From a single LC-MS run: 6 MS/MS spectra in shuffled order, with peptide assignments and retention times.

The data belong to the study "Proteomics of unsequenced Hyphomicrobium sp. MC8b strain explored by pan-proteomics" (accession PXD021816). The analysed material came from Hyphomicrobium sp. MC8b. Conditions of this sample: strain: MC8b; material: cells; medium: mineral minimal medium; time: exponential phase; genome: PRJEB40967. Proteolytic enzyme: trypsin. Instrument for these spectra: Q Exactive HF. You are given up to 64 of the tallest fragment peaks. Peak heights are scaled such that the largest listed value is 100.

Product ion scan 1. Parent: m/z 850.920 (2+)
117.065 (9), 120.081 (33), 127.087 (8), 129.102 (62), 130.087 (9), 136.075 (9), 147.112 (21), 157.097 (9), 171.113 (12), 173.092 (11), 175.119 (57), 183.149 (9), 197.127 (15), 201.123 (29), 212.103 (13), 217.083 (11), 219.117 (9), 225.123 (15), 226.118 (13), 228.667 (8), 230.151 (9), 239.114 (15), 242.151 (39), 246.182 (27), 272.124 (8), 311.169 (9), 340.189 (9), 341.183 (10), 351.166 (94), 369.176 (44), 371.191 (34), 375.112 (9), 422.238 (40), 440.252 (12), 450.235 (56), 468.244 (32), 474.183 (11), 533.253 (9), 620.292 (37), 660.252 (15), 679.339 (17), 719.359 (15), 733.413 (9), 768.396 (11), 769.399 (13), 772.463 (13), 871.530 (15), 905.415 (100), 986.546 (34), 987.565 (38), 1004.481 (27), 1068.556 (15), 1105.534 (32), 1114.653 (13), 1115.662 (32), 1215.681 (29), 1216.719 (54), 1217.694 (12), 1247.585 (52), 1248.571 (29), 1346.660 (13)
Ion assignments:
- y1 +K, 147.112
- y2 +V, 246.182
- y5 +GDD, 533.253
- y6 +S, 620.292
- y7 +V, 719.359
- y9 +GE, 905.415
- y10 +V, 1004.481
- y11 +T, 1105.534
- b2 +[-17.0265]-QL, 225.123
- b4 +GS, 369.176
- b5 +V, 468.244
- y1-H2O, 129.102
- y1-NH3, 130.087
- b4-H2O, 351.166
- b5-H2O, 450.235
- b7-H2O, 679.339
- a2, 197.127
- a4, 341.183
- a5, 440.252
- internal-SGDD, 375.112
Peptide: [-17.0265]-QLGSVQTVGEVSGDDVK 99%
RT: 69.5 min

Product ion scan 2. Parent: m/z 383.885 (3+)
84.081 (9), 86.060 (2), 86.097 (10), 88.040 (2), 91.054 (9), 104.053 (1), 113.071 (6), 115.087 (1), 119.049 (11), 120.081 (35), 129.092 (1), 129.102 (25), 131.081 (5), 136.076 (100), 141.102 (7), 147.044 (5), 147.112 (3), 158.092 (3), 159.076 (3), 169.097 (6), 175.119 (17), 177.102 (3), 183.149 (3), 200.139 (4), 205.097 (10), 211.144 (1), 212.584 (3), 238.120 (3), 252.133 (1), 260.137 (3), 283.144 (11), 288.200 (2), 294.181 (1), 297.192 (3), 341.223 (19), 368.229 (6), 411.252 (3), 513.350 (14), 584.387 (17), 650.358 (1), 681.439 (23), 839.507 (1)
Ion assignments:
- y1 +R, 175.119
- y2 +L, 288.200
- y4 +KP, 513.350
- y5 +A, 584.387
- y6 +P, 681.439
- y6²⁺, 341.223
- y8 +GT, 839.507
- y1-NH3, 158.092
- y3-NH3, 368.229
- y8-H2O²⁺, 411.252
- a2, 283.144
- internal-GT-CO, 131.081
- internal-PA-CO, 141.102
- internal-GT, 159.076
- internal-PA, 169.097
- internal-FG-CO, 177.102
- internal-PL-CO, 183.149
- internal-AK, 200.139
- internal-FG, 205.097
- internal-PL, 211.144
- internal-PAK, 297.192
- K-NH3 immonium, 84.081
- L/I immonium, 86.097
- F immonium, 120.081
- Y immonium, 136.076
Peptide: YFGTPAKPLR 99%
RT: 28.7 min

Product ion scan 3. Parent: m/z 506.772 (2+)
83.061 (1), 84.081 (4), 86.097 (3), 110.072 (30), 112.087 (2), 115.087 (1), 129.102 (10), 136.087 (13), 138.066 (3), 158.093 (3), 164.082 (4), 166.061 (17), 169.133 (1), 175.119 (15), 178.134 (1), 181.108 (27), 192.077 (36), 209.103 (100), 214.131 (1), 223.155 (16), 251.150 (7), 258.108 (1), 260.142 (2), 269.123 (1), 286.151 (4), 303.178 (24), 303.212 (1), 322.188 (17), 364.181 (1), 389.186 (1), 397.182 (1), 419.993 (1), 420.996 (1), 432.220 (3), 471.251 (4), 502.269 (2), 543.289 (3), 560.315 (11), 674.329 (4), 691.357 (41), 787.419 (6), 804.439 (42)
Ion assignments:
- y1 +R, 175.119
- y2 +Q, 303.178
- y3 +E, 432.220
- y4 +K, 560.315
- y5 +M, 691.357
- y6 +I, 804.439
- y7²⁺ +H, 471.251
- b2 +AH, 209.103
- b3 +I, 322.188
- y1-NH3, 158.093
- y2-NH3, 286.151
- y4-NH3, 543.289
- y5-NH3, 674.329
- y6-NH3, 787.419
- a2, 181.108
- internal-HI-CO, 223.155
- internal-HI, 251.150
- internal-EQ, 258.108
- internal-MK, 260.142
- internal-MKE, 389.186
- internal-IMKE, 502.269
- K-NH3 immonium, 84.081
- L/I immonium, 86.097
- H immonium, 110.072
- R-NH3 immonium, 112.087
Peptide: AHIMKEQR 99%
RT: 4.3 min

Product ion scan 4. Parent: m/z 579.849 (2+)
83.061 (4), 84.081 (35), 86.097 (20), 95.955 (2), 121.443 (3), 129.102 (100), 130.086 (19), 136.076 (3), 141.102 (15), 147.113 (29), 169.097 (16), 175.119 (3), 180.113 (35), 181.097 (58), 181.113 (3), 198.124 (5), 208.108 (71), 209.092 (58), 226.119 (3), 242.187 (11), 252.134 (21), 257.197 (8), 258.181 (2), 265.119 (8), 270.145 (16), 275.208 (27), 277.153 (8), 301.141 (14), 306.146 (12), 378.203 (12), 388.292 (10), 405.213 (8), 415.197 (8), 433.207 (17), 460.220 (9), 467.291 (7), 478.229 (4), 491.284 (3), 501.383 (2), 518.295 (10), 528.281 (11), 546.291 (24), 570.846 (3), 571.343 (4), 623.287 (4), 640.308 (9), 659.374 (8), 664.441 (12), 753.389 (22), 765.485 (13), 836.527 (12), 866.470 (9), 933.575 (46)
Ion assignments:
- y1 +K, 147.113
- y2 +K, 275.208
- y3 +I, 388.292
- y4 +L, 501.383
- y5 +Y, 664.441
- y6 +T, 765.485
- y7 +A, 836.527
- y8 +P, 933.575
- y8²⁺, 467.291
- b2 +QP, 226.119
- y1-H2O, 129.102
- y1-NH3, 130.086
- y2-H2O, 257.197
- y2-NH3, 258.181
- b2-H2O, 208.108
- b2-NH3, 209.092
- b3-NH3, 306.146
- b5-NH3, 478.229
- b6-H2O, 640.308
- b7-H2O, 753.389
- b8-H2O, 866.470
- a2, 198.124
- precursor-H2O²⁺, 570.846
- precursor-NH3²⁺, 571.343
- internal-PA-CO, 141.102
- internal-PA, 169.097
- internal-IK, 242.187
- internal-PAT-H2O, 252.134
- internal-TY, 265.119
- internal-PAT, 270.145
- internal-YL, 277.153
- internal-TYL, 378.203
- internal-PATY, 433.207
- internal-TYLI, 491.284
- internal-PATYL, 546.291
- internal-PATYLI, 659.374
- K-NH3 immonium, 84.081
- L/I immonium, 86.097
- Y immonium, 136.076
Peptide: QPPATYLIKK 99%
RT: 27.8 min

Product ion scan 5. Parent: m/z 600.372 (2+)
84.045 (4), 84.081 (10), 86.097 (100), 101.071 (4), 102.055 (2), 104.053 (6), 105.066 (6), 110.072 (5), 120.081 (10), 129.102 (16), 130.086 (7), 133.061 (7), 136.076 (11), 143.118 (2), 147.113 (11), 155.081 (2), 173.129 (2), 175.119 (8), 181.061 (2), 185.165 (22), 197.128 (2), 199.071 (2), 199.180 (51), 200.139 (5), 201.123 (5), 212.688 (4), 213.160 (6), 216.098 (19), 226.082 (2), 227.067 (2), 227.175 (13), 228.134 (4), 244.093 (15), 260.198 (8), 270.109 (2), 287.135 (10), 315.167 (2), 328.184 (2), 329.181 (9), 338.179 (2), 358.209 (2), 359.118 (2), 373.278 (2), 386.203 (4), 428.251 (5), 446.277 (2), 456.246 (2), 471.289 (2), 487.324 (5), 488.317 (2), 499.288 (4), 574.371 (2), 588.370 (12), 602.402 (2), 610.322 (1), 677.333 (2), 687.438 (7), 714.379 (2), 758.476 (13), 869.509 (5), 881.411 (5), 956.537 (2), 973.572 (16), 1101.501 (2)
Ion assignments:
- y1 +K, 147.113
- y2 +I, 260.198
- y3 +L, 373.278
- y4 +N, 487.324
- y5 +T, 588.370
- y6 +V, 687.438
- y7 +A, 758.476
- y9 +SQ, 973.572
- b2 +LI, 227.175
- y1-H2O, 129.102
- y1-NH3, 130.086
- y8-NH3, 869.509
- y9-NH3, 956.537
- a2, 199.180
- internal-IS-CO, 173.129
- internal-NL-CO, 200.139
- internal-IS, 201.123
- internal-SQ, 216.098
- internal-NL, 228.134
- internal-SQA, 287.135
- internal-VTN, 315.167
- internal-ISQ, 329.181
- internal-SQAV, 386.203
- internal-VTNL, 428.251
- Q-NH3 immonium, 84.045
- K-NH3 immonium, 84.081
- L/I immonium, 86.097
- Q immonium, 101.071
Peptide: LISQAVTNLIK 99%
Another precursor seems to contribute: LVDQIGGEDEAVKWLK, charge 3, m/z 600.66; its peaks: b2 213.160, b3 328.184, y3 446.277, b4 456.246, y4 574.371
RT: 64.7 min

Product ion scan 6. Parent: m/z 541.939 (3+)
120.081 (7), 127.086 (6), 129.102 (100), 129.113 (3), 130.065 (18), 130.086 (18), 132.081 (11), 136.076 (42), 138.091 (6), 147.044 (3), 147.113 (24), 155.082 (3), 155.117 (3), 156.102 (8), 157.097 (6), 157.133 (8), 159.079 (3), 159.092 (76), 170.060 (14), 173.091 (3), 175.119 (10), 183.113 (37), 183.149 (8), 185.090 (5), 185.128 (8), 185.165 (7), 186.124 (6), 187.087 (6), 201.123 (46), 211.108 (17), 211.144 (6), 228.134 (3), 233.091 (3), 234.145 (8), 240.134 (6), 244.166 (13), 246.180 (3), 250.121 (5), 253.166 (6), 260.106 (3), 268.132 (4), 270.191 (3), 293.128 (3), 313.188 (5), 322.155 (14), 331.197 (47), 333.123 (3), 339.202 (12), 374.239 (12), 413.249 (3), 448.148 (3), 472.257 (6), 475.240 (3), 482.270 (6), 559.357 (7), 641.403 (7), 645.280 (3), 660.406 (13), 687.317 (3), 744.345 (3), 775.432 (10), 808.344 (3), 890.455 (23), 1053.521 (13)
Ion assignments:
- y1 +K, 147.113
- y2 +V, 246.180
- y4 +GA, 374.239
- y6 +GK, 559.357
- y7 +T, 660.406
- y8 +D, 775.432
- y9 +D, 890.455
- y10 +Y, 1053.521
- y1-H2O, 129.102
- y1-NH3, 130.086
- b2-H2O, 211.108
- b3-H2O, 268.132
- a2, 201.123
- internal-GAV, 228.134
- Y immonium, 136.076
- W immonium, 159.092
Peptide: EVGVWYDDTGKGAVK 99%
RT: 41.4 min